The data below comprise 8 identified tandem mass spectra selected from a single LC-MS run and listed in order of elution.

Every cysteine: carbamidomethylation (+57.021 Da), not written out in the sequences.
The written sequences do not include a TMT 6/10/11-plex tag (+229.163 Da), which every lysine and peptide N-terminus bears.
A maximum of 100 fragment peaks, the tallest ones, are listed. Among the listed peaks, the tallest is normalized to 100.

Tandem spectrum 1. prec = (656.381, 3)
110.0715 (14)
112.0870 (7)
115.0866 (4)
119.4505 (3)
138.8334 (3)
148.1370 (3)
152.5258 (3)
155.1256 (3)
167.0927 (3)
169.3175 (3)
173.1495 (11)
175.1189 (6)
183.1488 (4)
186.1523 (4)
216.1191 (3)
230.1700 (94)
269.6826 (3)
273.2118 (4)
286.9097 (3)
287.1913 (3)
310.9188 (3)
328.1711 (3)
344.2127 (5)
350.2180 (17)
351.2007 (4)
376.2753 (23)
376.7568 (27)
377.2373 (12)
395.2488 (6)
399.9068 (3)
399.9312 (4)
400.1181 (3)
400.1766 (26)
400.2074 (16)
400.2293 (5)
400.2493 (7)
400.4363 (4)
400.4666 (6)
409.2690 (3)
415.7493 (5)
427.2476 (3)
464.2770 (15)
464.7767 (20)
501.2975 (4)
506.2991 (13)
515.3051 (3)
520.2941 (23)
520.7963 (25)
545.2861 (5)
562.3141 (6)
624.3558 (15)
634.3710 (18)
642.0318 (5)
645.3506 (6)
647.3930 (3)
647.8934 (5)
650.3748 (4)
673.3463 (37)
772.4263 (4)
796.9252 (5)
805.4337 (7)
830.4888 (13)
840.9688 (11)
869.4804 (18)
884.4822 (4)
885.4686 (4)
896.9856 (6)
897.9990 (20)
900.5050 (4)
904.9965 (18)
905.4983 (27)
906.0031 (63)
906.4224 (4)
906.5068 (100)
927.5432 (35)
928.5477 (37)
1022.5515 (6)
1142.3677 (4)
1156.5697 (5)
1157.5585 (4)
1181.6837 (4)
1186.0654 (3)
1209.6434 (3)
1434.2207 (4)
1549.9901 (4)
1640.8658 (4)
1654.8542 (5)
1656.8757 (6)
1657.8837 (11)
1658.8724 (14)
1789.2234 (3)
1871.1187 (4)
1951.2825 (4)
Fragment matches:
- y1 +K, 376.2753
- y4 +GSN, 634.3710
- y6 +PV, 830.4888
- y6 2+, 415.7493
- y7 +P, 927.5432
- y7 2+, 464.2770
- y10 2+ +PLR, 647.3930
- b1 +G, 287.1913
- b2 +G, 344.2127
- b5 +GGS, 545.2861
- b6 +Q, 673.3463
- b9 2+ +PLR, 520.2941
- b9-NH3, 1022.5515
- a6, 645.3506
- prec-NH3 3+, 650.3748
- immonium R-NH3, 112.0870
- whole tag, 230.1700
- y7 2+ iso1, 464.7767
- b9 2+ iso1, 520.7963
- y10 2+ iso1, 647.8934
- y7 iso1, 928.5477
Rank 1: GGGGSQPLRPPVGSNK with an M+1 precursor
Confidence: 0.99
Mods: only the fixed ones; Chemical formula: C79[13C]8H146N24[15N]2O25; Calculated mass: 1965.1162 Da; Matched intensity: 37%; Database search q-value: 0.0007; From protein: Actin nucleation-promoting factor WAS (Was, M0RBE8); Protein's organism: Rattus norvegicus

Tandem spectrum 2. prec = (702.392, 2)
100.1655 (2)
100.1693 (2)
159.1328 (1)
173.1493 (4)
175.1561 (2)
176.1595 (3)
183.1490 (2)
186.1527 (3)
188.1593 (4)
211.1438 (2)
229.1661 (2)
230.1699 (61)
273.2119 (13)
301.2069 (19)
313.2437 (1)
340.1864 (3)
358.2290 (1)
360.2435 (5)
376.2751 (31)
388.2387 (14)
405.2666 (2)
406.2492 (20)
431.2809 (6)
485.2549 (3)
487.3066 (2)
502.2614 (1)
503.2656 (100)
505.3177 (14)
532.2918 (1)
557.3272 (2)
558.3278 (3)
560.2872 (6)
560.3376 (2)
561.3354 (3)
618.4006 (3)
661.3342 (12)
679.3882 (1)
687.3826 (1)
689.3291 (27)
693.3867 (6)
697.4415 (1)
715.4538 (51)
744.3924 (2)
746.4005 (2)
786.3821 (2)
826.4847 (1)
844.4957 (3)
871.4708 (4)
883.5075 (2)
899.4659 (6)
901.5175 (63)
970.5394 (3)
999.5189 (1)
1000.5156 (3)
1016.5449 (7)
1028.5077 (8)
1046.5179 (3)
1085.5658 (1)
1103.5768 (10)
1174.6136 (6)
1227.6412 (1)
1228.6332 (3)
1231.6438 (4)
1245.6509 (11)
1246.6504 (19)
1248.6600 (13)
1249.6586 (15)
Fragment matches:
- y1 +K, 376.2751
- y2 +E, 505.3177
- y3 +L, 618.4006
- y4 +P, 715.4538
- y4 2+, 358.2290
- y5 +E, 844.4957
- y6 +G, 901.5175
- y7 +N[Deamidated], 1016.5449
- y8 +S, 1103.5768
- b1 +A, 301.2069
- b2 +S, 388.2387
- b3 +N[Deamidated], 503.2656
- b4 +G, 560.2872
- b5 +E, 689.3291
- b6 +P, 786.3821
- b7 +L, 899.4659
- b8 +E, 1028.5077
- y2-H2O, 487.3066
- y4-H2O, 697.4415
- y5-H2O, 826.4847
- y6-H2O, 883.5075
- y7-NH3, 999.5189
- y8-H2O, 1085.5658
- b3-H2O, 485.2549
- a1, 273.2119
- a2, 360.2435
- a4, 532.2918
- a5, 661.3342
- a7, 871.4708
- a8, 1000.5156
- prec-H2O 2+, 693.3867
- internal PL-CO, 183.1490
- internal PL, 211.1438
- internal EPL, 340.1864
- whole tag, 230.1699
Rank 1: ASN[Deamidated]GEPLEK
Confidence: 0.99
Mods: deamidation on N3; Chemical formula: C55[13C]8H104N12[15N]2O21; Calculated mass: 1402.7710 Da; Matched intensity: 77%; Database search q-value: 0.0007; From protein: Migration and invasion enhancer 1 (Mien1, D3ZSU7); Protein's organism: Rattus norvegicus

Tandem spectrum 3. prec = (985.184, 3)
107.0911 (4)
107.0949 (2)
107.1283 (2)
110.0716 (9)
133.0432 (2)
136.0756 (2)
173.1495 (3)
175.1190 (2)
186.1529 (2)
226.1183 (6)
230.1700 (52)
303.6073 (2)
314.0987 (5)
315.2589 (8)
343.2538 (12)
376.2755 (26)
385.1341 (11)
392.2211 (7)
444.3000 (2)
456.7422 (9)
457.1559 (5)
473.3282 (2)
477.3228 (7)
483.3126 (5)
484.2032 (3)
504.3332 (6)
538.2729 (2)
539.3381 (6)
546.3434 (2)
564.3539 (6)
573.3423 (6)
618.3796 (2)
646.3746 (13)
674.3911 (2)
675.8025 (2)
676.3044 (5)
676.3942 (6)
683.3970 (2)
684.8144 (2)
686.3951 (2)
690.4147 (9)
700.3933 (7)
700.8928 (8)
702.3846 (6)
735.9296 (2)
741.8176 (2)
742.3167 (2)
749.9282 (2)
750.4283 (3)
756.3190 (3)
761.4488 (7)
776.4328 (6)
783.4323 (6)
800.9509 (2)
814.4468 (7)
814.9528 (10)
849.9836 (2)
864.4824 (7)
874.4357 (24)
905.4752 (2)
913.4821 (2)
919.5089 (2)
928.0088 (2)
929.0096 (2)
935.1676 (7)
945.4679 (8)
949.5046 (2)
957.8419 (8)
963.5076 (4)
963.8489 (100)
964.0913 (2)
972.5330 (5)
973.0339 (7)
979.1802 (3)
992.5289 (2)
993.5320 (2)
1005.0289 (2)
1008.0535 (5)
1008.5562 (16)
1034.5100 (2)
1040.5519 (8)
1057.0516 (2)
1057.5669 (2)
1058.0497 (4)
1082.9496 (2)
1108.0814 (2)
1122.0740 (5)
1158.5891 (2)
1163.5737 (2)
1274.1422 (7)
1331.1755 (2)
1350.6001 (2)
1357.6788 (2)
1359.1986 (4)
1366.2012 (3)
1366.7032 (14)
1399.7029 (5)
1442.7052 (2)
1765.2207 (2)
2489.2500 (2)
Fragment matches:
- y1 +K, 376.2755
- y2 +T, 477.3228
- y3 +S, 564.3539
- b1 +L, 343.2538
- b2 +T, 444.3000
- b3 +E, 573.3423
- b4 +E, 702.3846
- b6 +GD, 874.4357
- b7 +A, 945.4679
- b9 2+ +PK, 700.3933
- b10 2+ +V, 749.9282
- b11 2+ +E, 814.4468
- b13 2+ +VQ, 928.0088
- b14 2+ +E, 992.5289
- b15 2+ +E, 1057.0516
- y3-H2O, 546.3434
- y5-CH4SO, 776.4328
- y6-CH4SO, 905.4752
- y7-CH4SO, 1034.5100
- a1, 315.2589
- a4, 674.3911
- prec-CH4SO 3+, 963.5076
- prec-NH3 3+, 979.1802
- whole tag, 230.1700
- b9 2+ iso1, 700.8928
- b10 2+ iso1, 750.4283
- b11 2+ iso1, 814.9528
- prec-CH4SO 3+ iso1, 963.8489
Rank 1: LTEEGDAPKVEVQEEEM[Oxidation]STK with an M+1 precursor
Confidence: 0.99
Mods: oxidation on M17; Chemical formula: C117[13C]12H213N26[15N]3O46S; Calculated mass: 2951.5254 Da; Matched intensity: 51%; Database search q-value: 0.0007; From protein: A-kinase anchor protein 12 (Akap12, Q5QD51); Protein's organism: Rattus norvegicus

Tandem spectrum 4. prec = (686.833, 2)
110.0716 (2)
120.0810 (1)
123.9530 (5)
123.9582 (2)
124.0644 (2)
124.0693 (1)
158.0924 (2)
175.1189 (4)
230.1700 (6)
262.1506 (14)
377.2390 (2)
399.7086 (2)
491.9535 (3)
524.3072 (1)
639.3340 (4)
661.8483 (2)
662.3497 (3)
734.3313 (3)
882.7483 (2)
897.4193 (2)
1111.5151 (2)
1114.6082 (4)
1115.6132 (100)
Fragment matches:
- y1 +R, 175.1189
- y2 +S, 262.1506
- y6, 734.3313
- b1 +F, 377.2390
- b2 +F, 524.3072
- b3 +N[Deamidated], 639.3340
- b5 +EE, 897.4193
- b7 +VD, 1111.5151
- y1-NH3, 158.0924
- immonium F, 120.0810
- whole tag, 230.1700
Rank 1: FFN[Deamidated]EEVDSR
Confidence: 0.99
Mods: deamidation on N3; Chemical formula: C58[13C]4H90N13[15N]O21; Calculated mass: 1371.6510 Da; Matched intensity: 24%; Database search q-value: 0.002; From protein: Complex I assembly factor ACAD9, mitochondrial (Acad9, B1WC61); Protein's organism: Rattus norvegicus

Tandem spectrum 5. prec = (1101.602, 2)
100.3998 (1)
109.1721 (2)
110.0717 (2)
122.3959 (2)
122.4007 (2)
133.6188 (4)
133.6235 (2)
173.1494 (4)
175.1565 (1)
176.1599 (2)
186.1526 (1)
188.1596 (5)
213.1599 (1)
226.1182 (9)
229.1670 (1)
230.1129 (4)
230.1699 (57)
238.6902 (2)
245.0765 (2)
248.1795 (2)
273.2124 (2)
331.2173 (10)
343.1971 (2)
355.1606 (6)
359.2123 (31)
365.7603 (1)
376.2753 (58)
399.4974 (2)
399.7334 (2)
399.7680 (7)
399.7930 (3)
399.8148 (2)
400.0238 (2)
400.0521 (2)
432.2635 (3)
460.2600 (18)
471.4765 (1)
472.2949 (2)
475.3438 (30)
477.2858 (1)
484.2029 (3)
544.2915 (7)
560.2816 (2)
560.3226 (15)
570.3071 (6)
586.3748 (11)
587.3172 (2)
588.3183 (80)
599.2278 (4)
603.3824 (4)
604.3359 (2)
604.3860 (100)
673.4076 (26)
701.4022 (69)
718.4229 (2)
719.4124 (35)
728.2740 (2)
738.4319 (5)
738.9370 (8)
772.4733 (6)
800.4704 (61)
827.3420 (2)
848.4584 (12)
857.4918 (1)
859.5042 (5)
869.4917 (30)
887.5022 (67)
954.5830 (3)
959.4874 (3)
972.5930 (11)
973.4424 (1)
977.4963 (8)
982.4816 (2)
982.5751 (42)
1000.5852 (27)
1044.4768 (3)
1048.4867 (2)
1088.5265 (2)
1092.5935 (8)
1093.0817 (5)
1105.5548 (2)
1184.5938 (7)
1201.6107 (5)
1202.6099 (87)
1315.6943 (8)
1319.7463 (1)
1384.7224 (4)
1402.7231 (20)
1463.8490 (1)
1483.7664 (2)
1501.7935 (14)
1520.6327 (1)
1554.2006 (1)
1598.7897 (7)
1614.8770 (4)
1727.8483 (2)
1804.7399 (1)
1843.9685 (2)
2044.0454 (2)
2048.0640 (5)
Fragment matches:
- y1 +K, 376.2753
- y2 +V, 475.3438
- y3 +E, 604.3860
- y4 +N[Deamidated], 719.4124
- y5 +E, 848.4584
- y6 +E, 977.4963
- y7 +Q, 1105.5548
- y8 +P, 1202.6099
- y9 +L, 1315.6943
- y10 +S, 1402.7231
- y11 +V, 1501.7935
- y12 +I, 1614.8770
- y14 +TQ, 1843.9685
- b1 +E, 359.2123
- b2 +T, 460.2600
- b3 +Q, 588.3183
- b4 +I, 701.4022
- b5 +V, 800.4704
- b6 +S, 887.5022
- b7 +L, 1000.5852
- b13, 1727.8483
- y3-H2O, 586.3748
- y6-H2O, 959.4874
- y7-NH3, 1088.5265
- y8-H2O, 1184.5938
- y10-H2O, 1384.7224
- b3-H2O, 570.3071
- b6-H2O, 869.4917
- b7-H2O, 982.5751
- a1, 331.2173
- a2, 432.2635
- a3, 560.3226
- a4, 673.4076
- a5, 772.4733
- a6, 859.5042
- a7, 972.5930
- prec-H2O 2+, 1092.5935
- prec-NH3 2+, 1093.0817
- internal IV, 213.1599
- internal PQ, 226.1182
- internal TQ, 230.1129
- internal EN[Deamidated], 245.0765
- internal TQI, 343.1971
- internal PQE, 355.1606
- internal PQEE, 484.2029
- internal PQEEN[Deamidated], 599.2278
- internal PQEEN[Deamidated]E, 728.2740
- whole tag, 230.1699
Rank 1: ETQIVSLPQEEN[Deamidated]EVK
Confidence: 0.99
Mods: deamidation on N12; Chemical formula: C90[13C]8H162N20[15N]2O34; Calculated mass: 2201.1833 Da; Matched intensity: 88%; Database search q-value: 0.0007; From protein: Apoptotic chromatin condensation inducer in the nucleus (Acin1, E9PST5); Protein's organism: Rattus norvegicus

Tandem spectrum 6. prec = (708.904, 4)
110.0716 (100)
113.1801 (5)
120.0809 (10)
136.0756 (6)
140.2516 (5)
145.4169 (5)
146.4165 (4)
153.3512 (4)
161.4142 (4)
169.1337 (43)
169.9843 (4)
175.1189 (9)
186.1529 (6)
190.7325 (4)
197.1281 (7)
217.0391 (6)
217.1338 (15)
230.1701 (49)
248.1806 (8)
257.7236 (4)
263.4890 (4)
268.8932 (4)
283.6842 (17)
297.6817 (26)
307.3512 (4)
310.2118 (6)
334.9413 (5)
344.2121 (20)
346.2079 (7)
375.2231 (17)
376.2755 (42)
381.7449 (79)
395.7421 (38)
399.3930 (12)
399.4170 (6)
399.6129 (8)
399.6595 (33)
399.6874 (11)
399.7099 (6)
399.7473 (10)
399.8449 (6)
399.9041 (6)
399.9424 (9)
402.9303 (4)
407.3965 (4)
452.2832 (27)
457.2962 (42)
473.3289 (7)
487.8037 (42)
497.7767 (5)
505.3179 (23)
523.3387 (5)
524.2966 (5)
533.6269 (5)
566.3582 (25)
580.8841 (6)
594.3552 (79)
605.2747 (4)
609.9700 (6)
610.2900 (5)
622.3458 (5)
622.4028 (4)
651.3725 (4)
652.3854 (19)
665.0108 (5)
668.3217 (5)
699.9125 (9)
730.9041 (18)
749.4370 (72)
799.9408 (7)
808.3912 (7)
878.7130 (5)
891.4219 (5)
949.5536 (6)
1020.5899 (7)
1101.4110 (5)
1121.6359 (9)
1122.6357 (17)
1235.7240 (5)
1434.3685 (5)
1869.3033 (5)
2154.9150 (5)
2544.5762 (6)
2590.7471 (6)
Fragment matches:
- y1 +K, 376.2755
- y2 +E, 505.3179
- y3 +F, 652.3854
- y4 +P, 749.4370
- y4 2+, 375.2231
- y6 +SL, 949.5536
- y7 +A, 1020.5899
- y8 +T, 1121.6359
- b1 +N, 344.2121
- b2 +L, 457.2962
- b3 +H, 594.3552
- b3 2+, 297.6817
- b4 2+ +P, 346.2079
- b5 2+ +V, 395.7421
- b6 2+ +L, 452.2832
- b7 2+ +A, 487.8037
- b12 2+, 730.9041
- a3, 566.3582
- internal PV-CO, 169.1337
- internal PV, 197.1281
- internal PVL, 310.2118
- immonium H, 110.0716
- immonium F, 120.0809
- whole tag, 230.1701
- y8 iso1, 1122.6357
Rank 1: NLHPVLAVGSQDHITASLPFEK with an M+1 precursor
Confidence: 0.99
Mods: only the fixed ones; Chemical formula: C123[13C]8H209N31[15N]2O36; Calculated mass: 2830.5747 Da; Matched intensity: 62%; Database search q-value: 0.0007; From protein: Integrin alpha-D (Itgad, Q9QYE7); Protein's organism: Rattus norvegicus

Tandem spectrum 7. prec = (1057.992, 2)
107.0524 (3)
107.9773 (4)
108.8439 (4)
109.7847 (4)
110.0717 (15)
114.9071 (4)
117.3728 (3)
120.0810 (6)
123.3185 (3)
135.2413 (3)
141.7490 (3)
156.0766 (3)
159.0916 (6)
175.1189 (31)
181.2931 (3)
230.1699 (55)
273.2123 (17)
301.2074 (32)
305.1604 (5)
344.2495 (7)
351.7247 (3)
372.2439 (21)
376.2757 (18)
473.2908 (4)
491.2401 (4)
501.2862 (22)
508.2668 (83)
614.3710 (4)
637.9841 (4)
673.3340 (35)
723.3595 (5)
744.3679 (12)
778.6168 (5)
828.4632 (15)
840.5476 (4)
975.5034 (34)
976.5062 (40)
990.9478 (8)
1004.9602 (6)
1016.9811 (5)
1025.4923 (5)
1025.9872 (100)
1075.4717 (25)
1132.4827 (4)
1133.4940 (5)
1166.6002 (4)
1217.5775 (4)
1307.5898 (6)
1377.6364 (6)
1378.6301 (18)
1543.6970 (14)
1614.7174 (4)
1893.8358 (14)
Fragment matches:
- y1 +R, 175.1189
- y3 +WF, 508.2668
- b1 +A, 301.2074
- b2 +A, 372.2439
- b3 +E, 501.2862
- b5 +GD, 673.3340
- b6 +A, 744.3679
- b9 +SED, 1075.4717
- b10 +G, 1132.4827
- y2-NH3, 305.1604
- y3-NH3, 491.2401
- y8-CH4SO, 975.5034
- y12-CH4SO, 1377.6364
- a1, 273.2123
- a2, 344.2495
- a3, 473.2908
- prec-CH4SO 2+, 1025.4923
- immonium F, 120.0810
- immonium W, 159.0916
- whole tag, 230.1699
- y8-CH4SO iso1, 976.5062
- prec-CH4SO 2+ iso1, 1025.9872
- b10 iso1, 1133.4940
- y12-CH4SO iso1, 1378.6301
Rank 1: AAEGDASEDGLM[Oxidation]VDWFR with an M+1 precursor
Confidence: 0.99
Mods: oxidation on M12; Chemical formula: C88[13C]4H137N22[15N]O32S; Calculated mass: 2112.9625 Da; Matched intensity: 77%; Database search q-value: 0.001

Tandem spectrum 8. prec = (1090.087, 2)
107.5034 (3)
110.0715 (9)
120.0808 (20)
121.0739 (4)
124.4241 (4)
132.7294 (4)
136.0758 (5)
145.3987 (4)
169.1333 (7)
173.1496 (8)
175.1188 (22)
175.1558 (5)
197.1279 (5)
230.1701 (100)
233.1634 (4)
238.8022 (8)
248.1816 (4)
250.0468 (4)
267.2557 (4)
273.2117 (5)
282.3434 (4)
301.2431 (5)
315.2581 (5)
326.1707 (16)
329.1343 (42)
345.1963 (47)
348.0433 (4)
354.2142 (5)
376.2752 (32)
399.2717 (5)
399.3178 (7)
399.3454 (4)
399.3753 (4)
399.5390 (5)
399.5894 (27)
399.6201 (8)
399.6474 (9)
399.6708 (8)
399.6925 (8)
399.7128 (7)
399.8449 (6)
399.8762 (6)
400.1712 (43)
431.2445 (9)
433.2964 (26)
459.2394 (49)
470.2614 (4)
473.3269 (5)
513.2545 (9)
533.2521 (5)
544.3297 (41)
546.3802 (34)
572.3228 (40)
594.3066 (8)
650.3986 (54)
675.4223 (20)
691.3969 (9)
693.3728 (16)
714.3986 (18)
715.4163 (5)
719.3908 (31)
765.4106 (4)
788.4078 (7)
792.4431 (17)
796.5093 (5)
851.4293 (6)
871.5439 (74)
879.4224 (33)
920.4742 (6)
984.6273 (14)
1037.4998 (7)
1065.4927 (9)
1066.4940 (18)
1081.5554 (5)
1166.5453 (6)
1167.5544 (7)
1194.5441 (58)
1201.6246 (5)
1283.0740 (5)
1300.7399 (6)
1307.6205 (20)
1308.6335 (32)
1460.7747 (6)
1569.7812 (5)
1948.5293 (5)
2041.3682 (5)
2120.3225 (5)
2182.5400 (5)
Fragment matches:
- y2 +KG, 433.2964
- y3 +I, 546.3802
- y4 +E, 675.4223
- y6 +PV, 871.5439
- y7 +I, 984.6273
- b1 +D, 345.1963
- b2 +N, 459.2394
- b3 +L, 572.3228
- b4 +F, 719.3908
- b5 +C, 879.4224
- b6 +W, 1065.4927
- b7 +E, 1194.5441
- b8 +I, 1307.6205
- a2, 431.2445
- a3, 544.3297
- a4, 691.3969
- a5, 851.4293
- a6, 1037.4998
- a7, 1166.5453
- internal PV-CO, 169.1333
- internal PV, 197.1279
- internal PVE, 326.1707
- internal PVEIK, 796.5093
- immonium F, 120.0808
- whole tag, 230.1701
- b6 iso1, 1066.4940
- a7 iso1, 1167.5544
- b8 iso1, 1308.6335
Rank 1: DNLFCWEIPVEIKG with an M+1 precursor
Confidence: 0.99
Mods: only the fixed ones; Chemical formula: C95[13C]8H158N20[15N]2O27S; Calculated mass: 2177.1597 Da; Matched intensity: 57%; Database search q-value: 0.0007; From protein: NPC intracellular cholesterol transporter 2 (Npc2, F7FJQ3); Protein's organism: Rattus norvegicus

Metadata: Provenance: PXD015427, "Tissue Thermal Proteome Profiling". The sample was taken from Rattus norvegicus. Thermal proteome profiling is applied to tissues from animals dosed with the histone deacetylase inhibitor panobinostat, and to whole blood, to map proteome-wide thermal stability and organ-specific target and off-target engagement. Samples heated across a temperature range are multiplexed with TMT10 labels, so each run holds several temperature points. The protein sample was treated with trypsin for digestion. For these measurements the instrument was Q Exactive and fragmentation was done by HCD.